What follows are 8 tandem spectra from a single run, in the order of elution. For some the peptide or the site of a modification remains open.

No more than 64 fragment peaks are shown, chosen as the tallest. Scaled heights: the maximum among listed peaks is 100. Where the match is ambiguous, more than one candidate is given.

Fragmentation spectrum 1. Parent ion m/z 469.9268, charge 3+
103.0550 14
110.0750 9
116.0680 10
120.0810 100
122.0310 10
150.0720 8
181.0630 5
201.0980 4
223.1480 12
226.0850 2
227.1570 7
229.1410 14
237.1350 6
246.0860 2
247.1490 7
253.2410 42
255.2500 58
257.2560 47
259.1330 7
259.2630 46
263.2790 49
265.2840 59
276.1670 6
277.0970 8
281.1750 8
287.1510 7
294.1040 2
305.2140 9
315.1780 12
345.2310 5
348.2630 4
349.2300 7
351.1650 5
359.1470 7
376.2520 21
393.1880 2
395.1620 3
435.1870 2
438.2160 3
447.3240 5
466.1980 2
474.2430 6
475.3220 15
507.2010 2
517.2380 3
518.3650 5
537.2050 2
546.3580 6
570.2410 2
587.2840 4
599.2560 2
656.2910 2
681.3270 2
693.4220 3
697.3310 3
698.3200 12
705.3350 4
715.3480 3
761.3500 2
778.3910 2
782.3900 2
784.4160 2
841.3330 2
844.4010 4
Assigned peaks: 276.1670 y2 +TR, 587.2840 y5 +NS(-18.01)Q, 715.3480 y6 +Q, 376.2520 b1 +(+304.21)-A, 475.3220 b2 +V, 546.3580 b3 +A, 693.4220 b4 +F, 697.3310 y6-H2O, 698.3200 y6-NH3, 844.4010 y7-H2O, 447.3240 a2, 518.3650 a3, 120.0810 F immonium, 305.2140 intact tag
Best match: (+304.21)-AVAFQNS(-18.01)QTR
Conf.: 50%
Precursor neutral mass: 1406.759 Da

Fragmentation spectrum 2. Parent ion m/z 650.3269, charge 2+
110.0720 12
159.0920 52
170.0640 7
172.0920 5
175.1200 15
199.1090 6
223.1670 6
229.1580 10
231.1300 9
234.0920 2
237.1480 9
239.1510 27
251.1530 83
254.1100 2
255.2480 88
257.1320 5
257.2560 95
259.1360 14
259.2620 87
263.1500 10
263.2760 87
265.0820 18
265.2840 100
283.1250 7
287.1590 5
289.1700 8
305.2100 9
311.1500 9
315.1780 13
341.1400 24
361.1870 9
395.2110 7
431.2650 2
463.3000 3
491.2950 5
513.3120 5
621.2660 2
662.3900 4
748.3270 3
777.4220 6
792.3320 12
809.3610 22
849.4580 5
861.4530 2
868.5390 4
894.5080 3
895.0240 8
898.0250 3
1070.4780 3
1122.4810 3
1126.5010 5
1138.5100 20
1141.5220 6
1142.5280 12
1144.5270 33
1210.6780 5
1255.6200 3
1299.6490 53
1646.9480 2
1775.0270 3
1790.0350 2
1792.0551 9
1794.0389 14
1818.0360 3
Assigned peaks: no assignments
Best match: unknown
Precursor neutral mass: 1298.639 Da

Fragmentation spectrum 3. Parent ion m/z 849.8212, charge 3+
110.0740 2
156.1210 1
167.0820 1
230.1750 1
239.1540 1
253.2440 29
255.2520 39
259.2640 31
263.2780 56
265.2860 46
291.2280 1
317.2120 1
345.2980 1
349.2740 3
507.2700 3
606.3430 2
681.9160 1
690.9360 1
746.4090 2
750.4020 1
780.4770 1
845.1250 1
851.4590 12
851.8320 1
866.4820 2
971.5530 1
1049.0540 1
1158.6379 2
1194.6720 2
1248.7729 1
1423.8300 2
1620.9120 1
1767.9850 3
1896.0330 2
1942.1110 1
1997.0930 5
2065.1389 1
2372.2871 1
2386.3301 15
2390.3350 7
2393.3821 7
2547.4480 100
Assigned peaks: 780.4770 y4, 866.4820 y9++, 1942.1110 y11 +PL, 971.5530 y11++, 507.2700 b2 +(+304.21)-SD, 606.3430 b3 +V, 1248.7729 b6 +PLK(+304.21), 681.9160 b7++ +N, 1620.9120 b9 +EE, 1767.9850 b10 +F, 1049.0540 b13++ +EVT, 317.2120 y3-H2O++, 2547.4480 parent
Best match: (+304.21)-SDVPLK(+304.21)NEEFEVTK(+304.21)
Conf.: 85%
Theoretical neutral mass: 2546.4414 Da
Precursor mass error: +0.2 ppm
Precursor neutral mass: 2546.442 Da

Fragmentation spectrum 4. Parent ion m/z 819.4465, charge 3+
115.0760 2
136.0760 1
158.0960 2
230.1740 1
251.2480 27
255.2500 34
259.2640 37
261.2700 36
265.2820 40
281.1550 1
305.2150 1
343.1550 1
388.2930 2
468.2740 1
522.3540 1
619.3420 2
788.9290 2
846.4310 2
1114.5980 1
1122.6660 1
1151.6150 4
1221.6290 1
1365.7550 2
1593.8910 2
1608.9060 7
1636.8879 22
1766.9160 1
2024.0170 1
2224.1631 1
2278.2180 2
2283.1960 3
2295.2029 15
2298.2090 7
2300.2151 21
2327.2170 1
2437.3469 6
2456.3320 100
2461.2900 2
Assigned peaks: 522.3540 y2 +AK(+304.21), 1122.6660 y7, 619.3420 y8++ +D, 1766.9160 y13, 2456.3320 parent, 305.2150 intact tag
Best match: (+304.21)-GITNALSEEDREALMAK(+304.21)
Conf.: 65%
Precursor neutral mass: 2455.318 Da

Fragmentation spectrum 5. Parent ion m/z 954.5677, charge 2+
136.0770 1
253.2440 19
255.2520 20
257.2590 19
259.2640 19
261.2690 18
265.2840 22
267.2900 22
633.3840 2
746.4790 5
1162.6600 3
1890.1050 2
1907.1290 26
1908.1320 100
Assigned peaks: 1162.6600 y8, 633.3840 b3 +(+304.21)-SIQ, 746.4790 b4 +L, 1908.1320 parent
Best match: (+304.21)-SIQLPSADLEVK(+304.21)
Conf.: 60%
Precursor neutral mass: 1907.121 Da

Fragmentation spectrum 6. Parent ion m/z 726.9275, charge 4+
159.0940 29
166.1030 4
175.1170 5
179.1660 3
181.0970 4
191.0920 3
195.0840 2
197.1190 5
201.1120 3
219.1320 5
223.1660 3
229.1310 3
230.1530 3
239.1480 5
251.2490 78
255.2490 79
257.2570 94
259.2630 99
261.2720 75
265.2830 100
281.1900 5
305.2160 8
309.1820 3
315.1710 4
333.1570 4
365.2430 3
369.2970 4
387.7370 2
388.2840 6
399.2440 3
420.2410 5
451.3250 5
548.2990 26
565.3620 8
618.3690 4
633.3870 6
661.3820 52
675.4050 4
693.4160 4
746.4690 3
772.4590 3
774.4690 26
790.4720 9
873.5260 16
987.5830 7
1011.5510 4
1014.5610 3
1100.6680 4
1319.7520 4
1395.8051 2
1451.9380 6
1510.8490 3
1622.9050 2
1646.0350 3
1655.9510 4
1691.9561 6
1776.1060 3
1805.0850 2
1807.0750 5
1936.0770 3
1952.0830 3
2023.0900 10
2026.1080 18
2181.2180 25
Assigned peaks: 451.3250 y1 +K(+304.21), 565.3620 y2 +N, 693.4160 y3 +Q, 790.4720 y4 +P, 1691.9561 y9, 420.2410 b1 +(+304.21)-D, 548.2990 b2 +Q, 661.3820 b3 +L, 774.4690 b4 +I, 873.5260 b5 +V, 987.5830 b6 +N, 1100.6680 b7 +L, 1646.0350 b9 +LK(+304.21), 675.4050 y3-H2O, 772.4590 y4-H2O, 633.3870 a3, 746.4690 a4, 305.2160 intact tag
Best match: (+304.21)-DQLIVNLLK(+304.21)EEQT(-18.01)PQNK(+304.21)
Conf.: 50%
Competing matches: (+304.21)-DQLIVNLLK(+304.21)E(-18.01)EQTPQNK(+304.21) (prob. 20%); (+304.21)-DQLIVNLLK(+304.21)EE(-18.01)QTPQNK(+304.21) (prob. 20%)
Positional isomers that this scan does not fully resolve.
Precursor neutral mass: 2903.681 Da

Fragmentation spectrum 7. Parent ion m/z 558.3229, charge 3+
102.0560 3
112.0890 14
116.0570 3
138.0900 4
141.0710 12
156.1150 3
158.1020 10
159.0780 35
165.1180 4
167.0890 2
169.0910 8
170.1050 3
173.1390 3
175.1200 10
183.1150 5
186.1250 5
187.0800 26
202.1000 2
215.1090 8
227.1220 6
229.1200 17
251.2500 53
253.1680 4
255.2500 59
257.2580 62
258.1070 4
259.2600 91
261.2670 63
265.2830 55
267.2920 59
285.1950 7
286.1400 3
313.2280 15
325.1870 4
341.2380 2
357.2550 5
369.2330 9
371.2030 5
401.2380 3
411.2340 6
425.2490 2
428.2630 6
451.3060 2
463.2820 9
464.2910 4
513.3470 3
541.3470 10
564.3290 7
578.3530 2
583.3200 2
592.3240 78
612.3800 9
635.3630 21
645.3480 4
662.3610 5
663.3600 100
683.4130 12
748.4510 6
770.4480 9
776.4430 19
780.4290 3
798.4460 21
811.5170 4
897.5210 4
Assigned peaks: 175.1200 y1 +R, 428.2630 y4 +S(-18.01)AL, 541.3470 y5 +L, 612.3800 y6 +A, 683.4130 y7 +A, 798.4460 y8 +D, 897.5210 y9 +V, 463.2820 b2 +(+304.21)-TG, 592.3240 b3 +E, 663.3600 b4 +A, 776.4430 b5 +I, 411.2340 y4-NH3, 780.4290 y8-H2O, 645.3480 b4-H2O, 564.3290 a3, 635.3630 a4, 748.4510 a5, 258.1070 int. GEA, 286.1400 int. VDA, 325.1870 int. AALS(-18.01), 102.0560 E immonium
Best match: (+304.21)-TGEAIVDAALS(-18.01)ALR
Conf.: 80%
Precursor neutral mass: 1671.947 Da

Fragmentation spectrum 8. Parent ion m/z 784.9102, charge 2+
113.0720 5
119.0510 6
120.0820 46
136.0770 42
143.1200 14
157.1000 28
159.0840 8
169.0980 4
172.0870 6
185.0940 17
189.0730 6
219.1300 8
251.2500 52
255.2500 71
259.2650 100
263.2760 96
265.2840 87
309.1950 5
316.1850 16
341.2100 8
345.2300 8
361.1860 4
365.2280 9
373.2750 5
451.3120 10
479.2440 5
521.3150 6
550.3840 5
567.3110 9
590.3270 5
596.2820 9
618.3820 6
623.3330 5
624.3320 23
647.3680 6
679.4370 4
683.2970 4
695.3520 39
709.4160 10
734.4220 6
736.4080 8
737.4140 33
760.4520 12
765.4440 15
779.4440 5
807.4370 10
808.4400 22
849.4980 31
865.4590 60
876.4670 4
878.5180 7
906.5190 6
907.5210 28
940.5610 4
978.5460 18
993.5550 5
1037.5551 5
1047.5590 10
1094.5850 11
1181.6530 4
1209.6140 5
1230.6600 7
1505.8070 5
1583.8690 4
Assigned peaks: 596.2820 b2 +(+304.21)-MC(+57.02), 695.3520 b3 +V, 808.4400 b4 +L, 865.4590 b5 +G, 978.5460 b6 +L, 1209.6140 b8 +C(+57.02)A
Best match: (+304.21)-MC(+57.02)VLGLC(+57.02)ALID
Conf.: 70%
Precursor neutral mass: 1567.806 Da

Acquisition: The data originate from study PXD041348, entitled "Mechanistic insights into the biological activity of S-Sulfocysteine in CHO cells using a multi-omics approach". Material from Cricetulus griseus was analysed. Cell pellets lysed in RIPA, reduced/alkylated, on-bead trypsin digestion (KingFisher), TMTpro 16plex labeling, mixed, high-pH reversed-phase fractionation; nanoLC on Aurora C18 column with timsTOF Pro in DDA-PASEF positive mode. Conditions of this sample: run type: fraction series; strain: CHO-K1 GS; material: cells; extract: tryptic peptides, high pH reversed-phase fraction; fraction: fraction 3. The protein sample was treated with trypsin for digestion. MS instrument: timsTOF Pro.